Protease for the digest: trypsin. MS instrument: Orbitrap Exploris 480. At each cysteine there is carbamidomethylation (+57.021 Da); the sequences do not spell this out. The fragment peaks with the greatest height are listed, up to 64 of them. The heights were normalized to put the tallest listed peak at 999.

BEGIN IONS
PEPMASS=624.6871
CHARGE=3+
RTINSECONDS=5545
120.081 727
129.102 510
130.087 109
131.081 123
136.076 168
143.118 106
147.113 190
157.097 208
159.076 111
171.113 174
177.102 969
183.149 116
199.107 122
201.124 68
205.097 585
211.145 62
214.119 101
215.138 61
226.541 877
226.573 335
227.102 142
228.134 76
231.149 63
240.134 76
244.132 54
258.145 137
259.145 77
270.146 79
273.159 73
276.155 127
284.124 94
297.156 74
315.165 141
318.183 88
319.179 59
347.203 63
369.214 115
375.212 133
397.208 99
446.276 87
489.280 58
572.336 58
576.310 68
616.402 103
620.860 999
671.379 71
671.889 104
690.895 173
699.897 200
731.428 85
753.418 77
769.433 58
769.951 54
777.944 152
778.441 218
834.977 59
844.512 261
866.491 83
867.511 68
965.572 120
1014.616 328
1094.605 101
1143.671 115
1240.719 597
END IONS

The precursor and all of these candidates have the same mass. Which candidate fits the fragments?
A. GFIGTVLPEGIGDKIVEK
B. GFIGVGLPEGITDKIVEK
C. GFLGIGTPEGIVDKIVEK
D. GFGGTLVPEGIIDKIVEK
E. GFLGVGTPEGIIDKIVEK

Answer: E
b and y ions matched in the spectrum: 7 for A, 9 for B, 7 for C, 11 for D and 15 for E.

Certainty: 99%
Interpreted peaks: 147.113 (y1) | 276.155 (y2) | 616.402 (y5) | 731.428 (y6) | 844.512 (y7) | 1014.616 (y9) | 1143.671 (y10) | 572.336 (y10++) | 1240.719 (y11) | 620.860 (y11++) | 671.379 (y12++) | 699.897 (y13++) | 777.944 (y15++) | 205.097 (b2) | 318.183 (b3) | 129.102 (y1-H2O) | 130.087 (y1-NH3) | 258.145 (y2-H2O) | 690.895 (y13-H2O++) | 769.433 (y15-NH3++) | 177.102 (a2) | 131.081 (internal GT-CO) | 143.118 (internal LG-CO) | 157.097 (internal GV) | 159.076 (internal GT) | 171.113 (internal LG) | 199.107 (internal TP) | 214.119 (internal GVG) | 227.102 (internal PE) | 284.124 (internal PEG) | 315.165 (internal GVGT) | 397.208 (internal PEGI) | 120.081 (imm(F)) | 778.441 (y15++ 13C)